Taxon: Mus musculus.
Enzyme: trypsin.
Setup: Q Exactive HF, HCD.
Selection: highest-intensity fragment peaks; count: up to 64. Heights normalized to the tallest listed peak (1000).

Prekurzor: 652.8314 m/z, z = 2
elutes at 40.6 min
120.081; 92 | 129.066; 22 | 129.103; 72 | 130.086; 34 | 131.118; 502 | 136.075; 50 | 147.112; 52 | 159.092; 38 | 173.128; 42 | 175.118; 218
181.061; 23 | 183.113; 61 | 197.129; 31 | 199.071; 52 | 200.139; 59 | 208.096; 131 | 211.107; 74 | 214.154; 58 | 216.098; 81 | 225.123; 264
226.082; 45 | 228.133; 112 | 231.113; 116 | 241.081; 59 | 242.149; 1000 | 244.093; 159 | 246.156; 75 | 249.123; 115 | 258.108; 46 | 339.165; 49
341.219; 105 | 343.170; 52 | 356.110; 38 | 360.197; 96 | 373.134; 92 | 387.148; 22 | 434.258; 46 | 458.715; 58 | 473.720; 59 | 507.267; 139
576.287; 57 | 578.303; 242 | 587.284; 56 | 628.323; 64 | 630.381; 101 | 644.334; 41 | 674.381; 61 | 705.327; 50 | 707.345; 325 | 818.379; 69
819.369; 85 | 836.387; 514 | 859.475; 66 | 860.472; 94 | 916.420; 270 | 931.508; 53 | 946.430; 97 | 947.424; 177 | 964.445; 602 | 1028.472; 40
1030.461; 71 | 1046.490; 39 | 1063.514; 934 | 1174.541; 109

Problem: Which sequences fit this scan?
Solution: LQVQEEAFNAR
Estimated confidence: 0.99
Not ruled out: n/a

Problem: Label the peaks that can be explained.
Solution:
120.081	imm F
175.118	y1
200.139	int. QV-CO
214.154	a2
225.123	b2-NH3
228.133	int. QV
242.149	b2
246.156	y2
258.108	int. QE
341.219	b3
343.170	y3-NH3
360.197	y3
387.148	int. QEE
473.720	y8-H2O++
507.267	y4
578.303	y5
587.284	y10-H2O++
707.345	y6
818.379	y7-H2O
819.369	y7-NH3
836.387	y7
946.430	y8-H2O
947.424	y8-NH3
964.445	y8
1046.490	y9-NH3
1063.514	y9
1174.541	y10-NH3
Another precursor seems to contribute: EFNPNEQSWR, 2+, precursor 653.79. Ions: y4 576.287, y5 705.327, y7 916.420, y8 1030.461